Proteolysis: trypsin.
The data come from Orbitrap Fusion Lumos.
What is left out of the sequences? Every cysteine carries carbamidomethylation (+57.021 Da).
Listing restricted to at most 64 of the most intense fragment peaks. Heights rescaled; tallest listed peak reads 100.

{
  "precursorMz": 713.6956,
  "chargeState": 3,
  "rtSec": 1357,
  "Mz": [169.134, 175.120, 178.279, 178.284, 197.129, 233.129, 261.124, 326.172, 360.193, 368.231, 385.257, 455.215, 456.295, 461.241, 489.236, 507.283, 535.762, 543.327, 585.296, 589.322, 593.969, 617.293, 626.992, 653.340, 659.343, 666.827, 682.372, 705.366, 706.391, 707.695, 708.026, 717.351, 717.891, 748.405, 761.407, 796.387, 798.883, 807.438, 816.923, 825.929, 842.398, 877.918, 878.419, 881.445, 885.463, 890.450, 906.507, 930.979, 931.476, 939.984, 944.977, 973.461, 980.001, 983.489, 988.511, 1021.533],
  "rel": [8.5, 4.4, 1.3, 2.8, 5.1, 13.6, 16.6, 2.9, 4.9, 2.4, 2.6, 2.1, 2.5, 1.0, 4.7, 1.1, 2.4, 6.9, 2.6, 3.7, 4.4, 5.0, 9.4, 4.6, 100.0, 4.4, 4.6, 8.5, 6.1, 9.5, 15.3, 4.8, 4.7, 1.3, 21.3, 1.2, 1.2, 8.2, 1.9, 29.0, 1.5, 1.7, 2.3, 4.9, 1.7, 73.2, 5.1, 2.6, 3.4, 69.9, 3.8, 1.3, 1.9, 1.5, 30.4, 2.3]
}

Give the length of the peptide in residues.
Residue count: 18.

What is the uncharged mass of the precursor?
A neutral mass of 2138.065 Da follows from (m/z − 1.00728) × 3.

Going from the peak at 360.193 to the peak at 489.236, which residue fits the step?
The match is glutamate (E): gap 129.043, residue mass 129.043.

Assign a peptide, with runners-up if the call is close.
YPVEESKERDVTYSAPLR (99%)

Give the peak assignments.
169.134  internal PV-CO
175.120  y1
197.129  internal PV
233.129  a2
261.124  b2
326.172  internal PVE
360.193  b3
368.231  y3-NH3
385.257  y3
455.215  internal PVEE
456.295  y4
461.241  a4
489.236  b4
543.327  y5
589.322  y10++
593.969  y15+++
617.293  b10++
626.992  y16+++
659.343  y17+++
666.827  b11++
706.391  y6
707.695  p-H2O+++
708.026  p-NH3+++
717.351  b12++
717.891  y12++
761.407  y13++
798.883  b13++
807.438  y7
816.923  y14-H2O++
825.929  y14++
842.398  b14++
877.918  b15++
878.419  b15++ iso1
881.445  y15-H2O++
890.450  y15++
906.507  y8
930.979  y16-H2O++
931.476  y16-NH3++
939.984  y16++
980.001  y17-NH3++
988.511  y17++
1021.533  y9